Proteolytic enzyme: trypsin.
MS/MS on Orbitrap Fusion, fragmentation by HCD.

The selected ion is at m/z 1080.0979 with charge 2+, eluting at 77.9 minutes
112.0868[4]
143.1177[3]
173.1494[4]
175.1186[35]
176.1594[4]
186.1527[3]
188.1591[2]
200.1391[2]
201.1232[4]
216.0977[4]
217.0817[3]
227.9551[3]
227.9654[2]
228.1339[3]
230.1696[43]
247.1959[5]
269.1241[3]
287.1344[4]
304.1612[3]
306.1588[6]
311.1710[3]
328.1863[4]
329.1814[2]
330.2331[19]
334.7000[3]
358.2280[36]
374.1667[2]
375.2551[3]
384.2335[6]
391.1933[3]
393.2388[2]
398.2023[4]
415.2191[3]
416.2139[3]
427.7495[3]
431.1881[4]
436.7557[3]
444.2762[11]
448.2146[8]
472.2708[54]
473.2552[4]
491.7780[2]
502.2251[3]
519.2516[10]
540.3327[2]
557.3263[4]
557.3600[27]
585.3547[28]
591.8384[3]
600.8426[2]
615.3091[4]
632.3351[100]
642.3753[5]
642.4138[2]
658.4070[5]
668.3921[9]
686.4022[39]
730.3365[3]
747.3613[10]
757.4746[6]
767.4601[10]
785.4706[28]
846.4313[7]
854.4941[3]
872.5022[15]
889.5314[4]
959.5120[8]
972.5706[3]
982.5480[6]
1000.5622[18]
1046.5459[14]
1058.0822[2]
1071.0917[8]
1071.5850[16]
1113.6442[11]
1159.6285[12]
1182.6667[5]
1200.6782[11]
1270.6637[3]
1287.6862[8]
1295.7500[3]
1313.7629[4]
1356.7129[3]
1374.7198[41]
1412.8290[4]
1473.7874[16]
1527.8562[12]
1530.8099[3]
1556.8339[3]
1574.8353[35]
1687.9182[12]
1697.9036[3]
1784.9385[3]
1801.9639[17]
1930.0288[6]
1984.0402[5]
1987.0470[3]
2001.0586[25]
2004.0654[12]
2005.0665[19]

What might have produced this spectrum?
- [TMT6plex]-QNITVSQLSLVDLAGSER | secure

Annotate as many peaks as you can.
175.1186: y1 +R, 304.1612: y2 +E, 391.1933: y3 +S, 448.2146: y4 +G, 519.2516: y5 +A, 632.3351: y6 +L, 747.3613: y7 +D, 846.4313: y8 +V, 959.5120: y9 +L, 1046.5459: y10 +S, 1159.6285: y11 +L, 1287.6862: y12 +Q, 1374.7198: y13 +S, 1473.7874: y14 +V, 1574.8353: y15 +T, 1687.9182: y16 +I, 1801.9639: y17 +N, 358.2280: b1 +[TMT6plex]-Q, 472.2708: b2 +N, 585.3547: b3 +I, 686.4022: b4 +T, 785.4706: b5 +V, 872.5022: b6 +S, 1000.5622: b7 +Q, 1113.6442: b8 +L, 1200.6782: b9 +S, 1313.7629: b10 +L, 1412.8290: b11 +V, 1527.8562: b12 +D, 287.1344: y2-NH3, 374.1667: y3-NH3, 431.1881: y4-NH3, 502.2251: y5-NH3, 615.3091: y6-NH3, 730.3365: y7-NH3, 1270.6637: y12-NH3, 1356.7129: y13-H2O, 1556.8339: y15-H2O, 1784.9385: y17-NH3, 668.3921: b4-H2O, 767.4601: b5-H2O, 854.4941: b6-H2O, 982.5480: b7-H2O, 1182.6667: b9-H2O, 1295.7500: b10-H2O, 330.2331: a1, 444.2762: a2, 557.3600: a3, 658.4070: a4, 757.4746: a5, 972.5706: a7, 1071.0917: p-H2O²⁺, 1071.5850: p-NH3²⁺, 200.1391: internal-NI-CO, 201.1232: internal-TV, 216.0977: internal-SQ, 217.0817: internal-SE, 228.1339: internal-NI, 311.1710: internal-NIT-H2O, 328.1863: internal-LVD, 329.1814: internal-NIT, 415.2191: internal-SLVD, 416.2139: internal-TVSQ, 112.0868: R-NH3 immonium, 230.1696: cleaved tag

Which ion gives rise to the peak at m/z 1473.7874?
The ion at m/z 1473.7874 is y14, corresponding to the last 14 residues (VSQLSLVDLAGSER), charge 1+.

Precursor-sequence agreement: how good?
Computed m/z 1080.0971, giving +0.7 ppm error.

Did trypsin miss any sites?
None.

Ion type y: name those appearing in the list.
y1, y2, y3, y4, y5, y6, y7, y8, y9, y10, y11, y12, y13, y14, y15, y16 and y17.